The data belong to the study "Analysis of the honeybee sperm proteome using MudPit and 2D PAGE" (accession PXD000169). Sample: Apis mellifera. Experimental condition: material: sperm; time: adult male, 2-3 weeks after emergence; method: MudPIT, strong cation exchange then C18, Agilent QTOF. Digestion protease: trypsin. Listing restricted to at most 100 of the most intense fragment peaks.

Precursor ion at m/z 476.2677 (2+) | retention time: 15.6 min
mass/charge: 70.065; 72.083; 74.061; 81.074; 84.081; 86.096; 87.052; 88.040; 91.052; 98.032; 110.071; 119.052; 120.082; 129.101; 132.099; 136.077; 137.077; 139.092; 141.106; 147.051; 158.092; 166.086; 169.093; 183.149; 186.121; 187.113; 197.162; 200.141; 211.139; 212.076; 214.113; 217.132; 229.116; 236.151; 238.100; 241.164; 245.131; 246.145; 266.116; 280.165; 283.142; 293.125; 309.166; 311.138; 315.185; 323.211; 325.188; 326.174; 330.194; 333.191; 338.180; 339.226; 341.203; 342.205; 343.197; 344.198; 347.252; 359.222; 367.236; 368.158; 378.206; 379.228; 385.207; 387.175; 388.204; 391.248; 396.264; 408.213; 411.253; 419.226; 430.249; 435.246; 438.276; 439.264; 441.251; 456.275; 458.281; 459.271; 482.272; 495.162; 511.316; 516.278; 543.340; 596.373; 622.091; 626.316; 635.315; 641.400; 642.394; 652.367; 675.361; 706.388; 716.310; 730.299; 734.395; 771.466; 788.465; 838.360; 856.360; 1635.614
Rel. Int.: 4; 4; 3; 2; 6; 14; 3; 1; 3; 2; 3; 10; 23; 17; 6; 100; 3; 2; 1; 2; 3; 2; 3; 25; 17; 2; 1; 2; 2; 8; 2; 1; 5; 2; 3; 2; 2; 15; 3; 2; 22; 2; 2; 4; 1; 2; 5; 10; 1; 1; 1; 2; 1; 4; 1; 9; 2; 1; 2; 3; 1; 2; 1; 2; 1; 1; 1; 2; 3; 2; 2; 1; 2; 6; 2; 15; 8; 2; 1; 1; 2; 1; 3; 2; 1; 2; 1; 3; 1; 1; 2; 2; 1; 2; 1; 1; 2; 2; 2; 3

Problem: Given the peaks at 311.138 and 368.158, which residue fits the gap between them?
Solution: A difference of 57.020 is observed; it matches glycine (G), residue mass 57.021.

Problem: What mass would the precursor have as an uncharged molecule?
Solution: The m/z less the proton mass (1.00728), all multiplied by 2, is 950.521 Da.

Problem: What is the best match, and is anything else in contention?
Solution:
1) YFGKPINL	almost certain

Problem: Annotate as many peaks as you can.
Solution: {"70.07": "imm P", "84.08": "imm K-17", "86.10": "imm L/I", "87.05": "imm N", "120.08": "imm F", "132.10": "y1", "136.08": "imm Y", "137.08": "imm Y isotope", "183.15": "internal-PI-28", "186.12": "internal-GK", "211.14": "internal-PI", "229.12": "y2-17", "246.15": "y2", "283.14": "a2", "293.13": "b2-18", "311.14": "b2", "325.19": "internal-PIN", "333.19": "internal-FGK", "342.21": "y3-17", "359.22": "y3", "368.16": "b3", "396.26": "internal-GKPI", "430.25": "internal-FGKP", "439.26": "y4-17", "456.28": "y4", "641.40": "y6", "642.39": "y6 isotope", "706.39": "b6", "788.47": "y7"}

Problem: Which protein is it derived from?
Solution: Dihydrolipoyl dehydrogenase (LOC102655391, A0A7M7MTH1), residues 500 to 507.

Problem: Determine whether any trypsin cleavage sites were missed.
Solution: Missed cleavages: none.

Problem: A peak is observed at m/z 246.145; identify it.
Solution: mz=246.145; ion=y2; description=the last 2 residues (NL), charge 1+